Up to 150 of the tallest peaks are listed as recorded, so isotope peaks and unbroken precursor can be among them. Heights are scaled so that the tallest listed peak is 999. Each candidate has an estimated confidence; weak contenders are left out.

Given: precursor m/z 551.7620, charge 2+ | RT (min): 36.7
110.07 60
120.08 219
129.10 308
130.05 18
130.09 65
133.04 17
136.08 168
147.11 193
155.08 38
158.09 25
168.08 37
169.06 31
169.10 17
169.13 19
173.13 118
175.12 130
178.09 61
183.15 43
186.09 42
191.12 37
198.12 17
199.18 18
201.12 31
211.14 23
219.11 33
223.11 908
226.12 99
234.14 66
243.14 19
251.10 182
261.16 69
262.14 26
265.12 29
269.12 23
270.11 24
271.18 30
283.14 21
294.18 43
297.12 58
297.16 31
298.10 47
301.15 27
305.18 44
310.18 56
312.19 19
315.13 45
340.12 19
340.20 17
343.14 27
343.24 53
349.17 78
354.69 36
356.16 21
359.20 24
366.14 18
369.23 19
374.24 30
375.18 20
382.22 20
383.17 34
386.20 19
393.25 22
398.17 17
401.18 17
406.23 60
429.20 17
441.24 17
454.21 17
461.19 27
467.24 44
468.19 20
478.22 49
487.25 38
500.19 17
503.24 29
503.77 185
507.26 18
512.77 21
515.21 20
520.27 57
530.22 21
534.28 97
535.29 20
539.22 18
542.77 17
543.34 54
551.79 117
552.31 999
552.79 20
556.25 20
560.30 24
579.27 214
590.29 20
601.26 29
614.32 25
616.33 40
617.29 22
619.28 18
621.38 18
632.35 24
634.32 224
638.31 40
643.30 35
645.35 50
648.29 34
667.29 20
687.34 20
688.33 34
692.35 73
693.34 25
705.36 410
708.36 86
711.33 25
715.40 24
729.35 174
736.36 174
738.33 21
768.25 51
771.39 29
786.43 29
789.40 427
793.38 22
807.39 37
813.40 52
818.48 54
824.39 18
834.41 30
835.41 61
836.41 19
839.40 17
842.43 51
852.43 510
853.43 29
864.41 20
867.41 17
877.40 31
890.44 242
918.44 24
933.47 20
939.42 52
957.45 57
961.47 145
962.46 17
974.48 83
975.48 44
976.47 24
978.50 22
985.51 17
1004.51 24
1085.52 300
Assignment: SYFANNTASK
Confidence in the match: near certain, 99%
Mods: none; Monoisotopic mass: 1101.5091 Da; Precursor error: +0.3 ppm; Intensity explained: 35%; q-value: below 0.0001; Neutral mass: 1101.509 Da; Order not shown by the fragments: S1-Y2
Interpreted peaks:
ion	m/z
y1	147.11
y2	234.14
y3	305.18
y4	406.23
y5	520.27
y6	634.32
y7	705.36
y8	852.43
b2	251.10
b3	398.17
y1-H2O	129.10
y1-NH3	130.09
y5-NH3	503.24
y6-NH3	617.29
y7-H2O	687.34
y7-NH3	688.33
y8-H2O	834.41
y8-NH3	835.41
a2	223.11
internal ANNT	401.18
imm F	120.08
imm Y	136.08
y8-NH3 13C	836.41
y8 13C	853.43
Probable co-eluting peptide: QGEPLTESDK (2+), giving b2 186.09, y2 262.14, b3 315.13, y3 349.17, y4 478.22, y5 579.27, y6 692.35, y7 789.40, y8 918.44

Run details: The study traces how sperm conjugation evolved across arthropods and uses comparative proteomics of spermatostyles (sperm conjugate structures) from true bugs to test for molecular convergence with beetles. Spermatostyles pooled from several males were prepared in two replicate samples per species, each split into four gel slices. Sample details: organism: Cuerna striata; material: spermatostyles (pooled from several males); extract: SDS-PAGE gel slice, in-gel tryptic digest; fraction: gel slice 3. Digest: trypsin. The spectra were recorded on Orbitrap Fusion Lumos.